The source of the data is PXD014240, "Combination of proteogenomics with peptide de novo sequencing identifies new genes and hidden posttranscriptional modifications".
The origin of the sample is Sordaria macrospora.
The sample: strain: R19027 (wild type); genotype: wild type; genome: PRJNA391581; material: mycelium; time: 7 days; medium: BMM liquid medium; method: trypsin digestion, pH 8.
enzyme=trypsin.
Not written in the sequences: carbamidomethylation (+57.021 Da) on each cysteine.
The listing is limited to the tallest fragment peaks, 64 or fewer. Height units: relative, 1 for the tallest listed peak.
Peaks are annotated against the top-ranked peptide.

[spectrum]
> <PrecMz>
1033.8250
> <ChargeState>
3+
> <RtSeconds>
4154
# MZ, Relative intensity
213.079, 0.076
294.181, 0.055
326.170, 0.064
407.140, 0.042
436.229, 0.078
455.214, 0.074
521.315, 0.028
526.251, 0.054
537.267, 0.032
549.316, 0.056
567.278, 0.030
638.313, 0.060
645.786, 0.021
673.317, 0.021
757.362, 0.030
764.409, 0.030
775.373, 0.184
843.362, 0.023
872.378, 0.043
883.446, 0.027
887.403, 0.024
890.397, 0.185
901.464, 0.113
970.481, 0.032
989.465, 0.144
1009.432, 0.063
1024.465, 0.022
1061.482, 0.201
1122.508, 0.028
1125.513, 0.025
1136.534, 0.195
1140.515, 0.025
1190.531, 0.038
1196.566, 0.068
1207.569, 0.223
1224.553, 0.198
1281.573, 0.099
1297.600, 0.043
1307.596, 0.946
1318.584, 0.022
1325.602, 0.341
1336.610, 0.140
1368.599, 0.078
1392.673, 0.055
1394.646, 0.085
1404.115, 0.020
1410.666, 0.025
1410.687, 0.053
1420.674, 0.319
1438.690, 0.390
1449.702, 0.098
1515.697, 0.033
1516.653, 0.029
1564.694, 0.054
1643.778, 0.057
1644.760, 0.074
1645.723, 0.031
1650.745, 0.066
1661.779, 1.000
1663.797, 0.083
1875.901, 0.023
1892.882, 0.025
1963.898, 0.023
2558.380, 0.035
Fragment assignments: 294.181 = y2, 537.267 = y4, 638.313 = y5, 775.373 = y6, 890.397 = y7, 989.465 = y8, 1136.534 = y9, 1207.569 = y10, 1336.610 = y11, 1449.702 = y12, 1661.779 = y14, 1875.901 = y16, 436.229 = b4, 549.316 = b5, 764.409 = b7, 901.464 = b8, 1061.482 = b9, 1224.553 = b10, 1325.602 = b11, 1438.690 = b12, 1650.745 = b14, 1892.882 = b16, 1963.898 = b17, 757.362 = y6-18, 872.378 = y7-18, 1190.531 = y10-17, 1318.584 = y11-18, 1643.778 = y14-18, 1644.760 = y14-17, 883.446 = b8-18, 1307.596 = b11-18, 1420.674 = b12-18, 1394.646 = b24-18^2+, 521.315 = a5, 1196.566 = a10, 1297.600 = a11, 1410.687 = a12, 326.170 = internal-IPD, 455.214 = internal-PDLE, 526.251 = internal-PDLEA, 673.317 = internal-PDLEAF
Potential peptides:
1. GQIHLNTHCYTIPDLEAFVDHTNEFK - 0.99
Modifications: only the fixed ones | Calculated mass: 3098.4556 Da | Precursor mass error: -0.8 ppm | Share of listed intensity explained: 86% | Bonds covered: 18 of 25 | Observed mass: 3098.453 Da | Order not shown by the fragments: G1-H4, N6-T7, P13-D14, N23-E24, F25-K26